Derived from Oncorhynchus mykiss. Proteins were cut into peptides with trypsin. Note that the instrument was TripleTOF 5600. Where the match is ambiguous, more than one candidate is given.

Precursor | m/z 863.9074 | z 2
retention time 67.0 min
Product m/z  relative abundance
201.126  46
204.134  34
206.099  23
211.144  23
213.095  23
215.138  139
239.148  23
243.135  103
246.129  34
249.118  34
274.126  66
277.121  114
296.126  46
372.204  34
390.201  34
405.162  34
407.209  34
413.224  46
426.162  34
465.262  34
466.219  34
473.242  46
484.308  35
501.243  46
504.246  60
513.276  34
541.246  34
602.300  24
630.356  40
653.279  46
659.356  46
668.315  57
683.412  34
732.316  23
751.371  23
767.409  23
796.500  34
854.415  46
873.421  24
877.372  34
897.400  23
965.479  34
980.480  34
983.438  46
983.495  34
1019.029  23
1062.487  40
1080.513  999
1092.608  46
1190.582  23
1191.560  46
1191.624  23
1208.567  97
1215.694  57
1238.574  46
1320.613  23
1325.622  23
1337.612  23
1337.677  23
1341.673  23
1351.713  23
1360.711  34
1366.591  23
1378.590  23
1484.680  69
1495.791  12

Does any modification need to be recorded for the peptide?
No.

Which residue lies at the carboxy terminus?
That is arginine (R).

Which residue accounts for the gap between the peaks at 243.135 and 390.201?
The gap amounts to 147.066; the matching residue is phenylalanine (F) at residue mass 147.068.

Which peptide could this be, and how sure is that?
1) EIFEQPESVFNTMR, firm, 99%

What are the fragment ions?
215.138 is a2, 243.135 is b2, 390.201 is b3, 407.209 is y3, 668.315 is y5, 854.415 is y7, 1062.487 is y9-H2O, 1080.513 is y9, 1191.560 is y10-NH3, 1208.567 is y10, 1320.613 is b11, 1337.612 is y11, 1484.680 is y12